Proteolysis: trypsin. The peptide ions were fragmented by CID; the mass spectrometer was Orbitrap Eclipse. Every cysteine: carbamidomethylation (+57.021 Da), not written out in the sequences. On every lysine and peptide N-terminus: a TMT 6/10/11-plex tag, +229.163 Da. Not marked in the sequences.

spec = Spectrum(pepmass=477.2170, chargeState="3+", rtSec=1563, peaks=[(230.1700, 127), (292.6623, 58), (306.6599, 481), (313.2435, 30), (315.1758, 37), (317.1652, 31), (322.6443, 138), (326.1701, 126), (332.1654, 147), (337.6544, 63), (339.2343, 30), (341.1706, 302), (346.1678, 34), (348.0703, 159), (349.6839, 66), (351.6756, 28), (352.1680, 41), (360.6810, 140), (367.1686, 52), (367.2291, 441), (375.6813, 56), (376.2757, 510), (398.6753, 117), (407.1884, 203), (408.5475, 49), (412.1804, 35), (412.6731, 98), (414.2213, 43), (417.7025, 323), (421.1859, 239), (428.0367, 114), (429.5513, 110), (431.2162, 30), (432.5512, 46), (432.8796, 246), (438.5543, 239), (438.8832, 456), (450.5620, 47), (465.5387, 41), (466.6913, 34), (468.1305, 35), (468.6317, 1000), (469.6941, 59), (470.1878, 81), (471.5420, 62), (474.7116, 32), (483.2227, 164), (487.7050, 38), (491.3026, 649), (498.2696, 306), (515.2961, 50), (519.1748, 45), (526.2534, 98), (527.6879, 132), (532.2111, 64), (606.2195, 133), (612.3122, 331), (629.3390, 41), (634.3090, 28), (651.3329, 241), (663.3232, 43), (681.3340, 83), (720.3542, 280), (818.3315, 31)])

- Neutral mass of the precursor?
  Using (m/z − 1.00728) × 3, the mass is 1428.629 Da.

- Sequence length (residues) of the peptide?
  Length: 7 residues.

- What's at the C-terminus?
  Residue: lysine (K).

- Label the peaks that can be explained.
  - 376.2757: y1 +K
- 491.3026: y2 +D
- 651.3329: y3 +C
- 326.1701: y3 2+
- 818.3315: y4 +S[Phospho]
- 466.6913: y5 2+ +N
- 532.2111: y6 2+ +M
- 367.2291: b1 +H
- 498.2696: b2 +M
- 612.3122: b3 +N
- 306.6599: b3 2+
- 527.6879: b6 2+ +S[Phospho]CD
- 634.3090: y3-NH3
- 317.1652: y3-H2O 2+
- 720.3542: y4-H3PO4
- 360.6810: y4-H3PO4 2+
- 417.7025: y5-H3PO4 2+
- 483.2227: y6-H3PO4 2+
- 681.3340: b4-H3PO4
- 341.1706: b4-H3PO4 2+
- 421.1859: b5-H3PO4 2+
- 519.1748: b6-NH3 2+
- 339.2343: a1
- 471.5420: prec-NH3 3+
- 230.1700: tag ion

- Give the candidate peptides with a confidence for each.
  HMNS[Phospho]CDK
Reliability: 0.99

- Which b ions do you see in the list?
  b1, b2, b3 and b6.